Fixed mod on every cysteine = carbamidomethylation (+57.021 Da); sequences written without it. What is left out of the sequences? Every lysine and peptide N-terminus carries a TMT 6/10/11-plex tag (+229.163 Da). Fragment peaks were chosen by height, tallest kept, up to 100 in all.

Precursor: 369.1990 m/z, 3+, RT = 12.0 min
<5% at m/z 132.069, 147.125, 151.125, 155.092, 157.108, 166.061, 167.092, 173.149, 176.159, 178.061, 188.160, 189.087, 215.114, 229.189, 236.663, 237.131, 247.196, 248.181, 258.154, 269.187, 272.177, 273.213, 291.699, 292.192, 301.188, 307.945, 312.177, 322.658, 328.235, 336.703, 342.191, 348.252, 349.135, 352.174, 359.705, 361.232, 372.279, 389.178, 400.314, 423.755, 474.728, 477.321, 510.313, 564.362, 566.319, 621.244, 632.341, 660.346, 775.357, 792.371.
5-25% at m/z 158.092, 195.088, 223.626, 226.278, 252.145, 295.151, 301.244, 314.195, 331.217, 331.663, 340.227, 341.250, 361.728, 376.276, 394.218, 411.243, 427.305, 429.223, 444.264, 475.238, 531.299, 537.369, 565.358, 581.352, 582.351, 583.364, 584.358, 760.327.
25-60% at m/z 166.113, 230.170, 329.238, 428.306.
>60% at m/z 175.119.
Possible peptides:
  VDSEDRR (confident)
Mods: only the fixed ones
Protein match: Ubiquitin carboxyl-terminal hydrolase 39 (USP39, Q53GS9)
Residues: 95-101
What each peak is: [(157.108, "y1-H2O"), (158.092, "y1-NH3"), (166.113, "y2++"), (175.119, "y1"), (215.114, "y3-NH3++"), (223.626, "y3++"), (230.170, "tag ion"), (301.244, "a1"), (314.195, "y2-NH3"), (322.658, "y5-H2O++"), (329.238, "b1"), (331.217, "y2"), (331.663, "y5++"), (389.178, "y6++"), (429.223, "y3-NH3"), (444.264, "b2"), (531.299, "b3"), (632.341, "a4"), (660.346, "b4"), (760.327, "y6-NH3"), (775.357, "b5")]

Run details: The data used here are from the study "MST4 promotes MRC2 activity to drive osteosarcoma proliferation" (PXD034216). The analysed material came from Homo sapiens. Conditions of this sample: strain: SaOS-2; material: osteosarcoma cells; tmt mix: MST4 overexpression and empty vector control, three replicates each. Digested with trypsin. Tandem mass spectra were obtained on Orbitrap Fusion by means of HCD fragmentation.